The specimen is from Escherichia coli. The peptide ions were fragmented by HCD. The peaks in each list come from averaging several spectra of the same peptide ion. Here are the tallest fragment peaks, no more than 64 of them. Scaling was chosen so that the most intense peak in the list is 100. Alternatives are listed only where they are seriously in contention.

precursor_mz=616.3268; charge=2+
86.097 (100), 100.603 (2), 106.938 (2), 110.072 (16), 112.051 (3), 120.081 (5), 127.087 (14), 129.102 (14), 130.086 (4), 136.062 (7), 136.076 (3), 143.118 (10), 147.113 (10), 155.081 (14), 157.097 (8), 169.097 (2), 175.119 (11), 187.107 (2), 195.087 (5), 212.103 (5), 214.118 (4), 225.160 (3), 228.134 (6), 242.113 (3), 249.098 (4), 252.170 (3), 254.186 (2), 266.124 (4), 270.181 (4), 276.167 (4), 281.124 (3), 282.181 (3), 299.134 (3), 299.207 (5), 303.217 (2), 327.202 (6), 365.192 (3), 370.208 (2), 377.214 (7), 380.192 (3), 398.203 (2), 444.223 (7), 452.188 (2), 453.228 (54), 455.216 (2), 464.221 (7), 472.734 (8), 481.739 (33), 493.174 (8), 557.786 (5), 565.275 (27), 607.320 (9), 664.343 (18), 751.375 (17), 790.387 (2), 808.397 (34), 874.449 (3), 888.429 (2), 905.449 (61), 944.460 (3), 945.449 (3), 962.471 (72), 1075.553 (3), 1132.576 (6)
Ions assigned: imm(L/I) 86.097, y9 962.471, y8 905.449, y8++ 453.228, y9++ 481.739, a2 129.102, y1 175.119, prec-H2O++ 607.320, b2 157.097, y9-H2O++ 472.734, y8-H2O++ 444.223, y11 1132.576, int. GLG 228.134, b4 327.202, a4 299.207, y11-H2O++ 557.786, b3 270.181, y10 1075.553, b3-H2O 252.170, y9-NH3 945.449, y9-H2O 944.460, y8-NH3 888.429
Match: VGLGAELGIC[+57.0215]SR
Chance of being right: 0.90
PTMs: carbamidomethylation on C10; Elemental formula: C51H90N16O17S; Calculated monoisotopic mass: 1230.6391 Da; Share of listed intensity explained: 61%